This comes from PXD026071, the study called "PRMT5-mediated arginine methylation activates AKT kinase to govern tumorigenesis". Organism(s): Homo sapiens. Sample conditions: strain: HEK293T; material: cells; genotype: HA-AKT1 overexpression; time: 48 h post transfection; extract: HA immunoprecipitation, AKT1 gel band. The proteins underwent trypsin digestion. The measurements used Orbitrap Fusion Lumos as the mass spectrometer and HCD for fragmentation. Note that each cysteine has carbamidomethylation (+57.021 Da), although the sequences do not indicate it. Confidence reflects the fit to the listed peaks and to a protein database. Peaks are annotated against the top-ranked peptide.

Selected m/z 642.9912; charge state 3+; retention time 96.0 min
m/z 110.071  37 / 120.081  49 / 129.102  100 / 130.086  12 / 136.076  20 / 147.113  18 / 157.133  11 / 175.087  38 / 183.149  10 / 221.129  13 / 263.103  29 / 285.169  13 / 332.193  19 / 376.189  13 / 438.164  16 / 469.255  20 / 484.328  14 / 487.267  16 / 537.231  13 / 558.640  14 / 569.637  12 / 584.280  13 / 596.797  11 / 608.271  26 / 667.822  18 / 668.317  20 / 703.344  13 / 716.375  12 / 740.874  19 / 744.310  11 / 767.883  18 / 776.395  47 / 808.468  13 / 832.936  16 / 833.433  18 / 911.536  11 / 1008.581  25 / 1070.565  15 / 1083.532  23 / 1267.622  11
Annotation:
mz,ion
110.071,Imm-H
129.102,y_1-H2O
130.086,y_1-NH3
136.076,Imm-Y
147.113,y_1
263.103,b_2
285.169,internal-AGR
332.193,y_3
376.189,b_3
469.255,y_4
584.280,y_5
740.874,y_13 2+
744.310,y_6
767.883,y_14-NH3 2+
776.395,y_14 2+
832.936,y_15 2+
833.433,y_15 2+ iso1
1070.565,b_10
1267.622,y_11
Rank 1: [Formyl]-YALAGRPLAELCDHNAK
Estimated confidence: 0.85
Mods: formylation on the N-terminus; Calculated monoisotopic mass: 1925.9418 Da; Precursor mass error: +5.2 ppm; Matched intensity: 54%; Taxon: Homo sapiens; Neutral mass: 1925.952 Da